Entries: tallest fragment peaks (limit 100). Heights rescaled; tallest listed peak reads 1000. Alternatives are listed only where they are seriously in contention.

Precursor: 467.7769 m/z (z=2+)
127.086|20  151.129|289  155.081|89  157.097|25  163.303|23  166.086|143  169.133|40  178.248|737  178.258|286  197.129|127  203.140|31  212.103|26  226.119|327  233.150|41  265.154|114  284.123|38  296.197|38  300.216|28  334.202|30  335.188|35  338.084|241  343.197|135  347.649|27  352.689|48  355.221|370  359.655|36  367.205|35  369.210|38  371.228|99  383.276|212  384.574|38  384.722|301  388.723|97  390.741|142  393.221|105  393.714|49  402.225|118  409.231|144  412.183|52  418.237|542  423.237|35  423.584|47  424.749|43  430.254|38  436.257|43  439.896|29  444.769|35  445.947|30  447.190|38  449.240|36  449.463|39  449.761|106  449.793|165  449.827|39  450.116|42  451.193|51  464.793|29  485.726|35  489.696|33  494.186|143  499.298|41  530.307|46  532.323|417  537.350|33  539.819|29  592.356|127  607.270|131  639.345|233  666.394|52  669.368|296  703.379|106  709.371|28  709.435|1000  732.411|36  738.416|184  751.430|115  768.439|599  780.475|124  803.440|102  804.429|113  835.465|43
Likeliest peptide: GPAKIHQAL (0.75) / other (0.25)
Measured neutral mass: 933.539 Da
Fragment assignments:
a2	127.086
b2	155.081
y2	203.140
b3	226.119
y6²⁺	355.221
y7²⁺	390.741
b8-H2O²⁺	393.221
b8-NH3²⁺	393.714
b8²⁺	402.225
y6	709.435
b7	732.411
y7	780.475
b8	803.440
Probably co-isolated: VPVPHTTAL (2+), giving b2 197.129, b3 296.197, b5 530.307, y6 639.345, y7 738.416, y8 835.465

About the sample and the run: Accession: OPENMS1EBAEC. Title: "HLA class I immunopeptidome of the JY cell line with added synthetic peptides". The biological source of the sample is Homo sapiens. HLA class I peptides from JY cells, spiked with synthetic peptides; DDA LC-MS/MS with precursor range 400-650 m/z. Conditions of this sample: strain: JY cell line. The peptides went into the measurement without being digested by a protease. Note that fragmentation was by CID.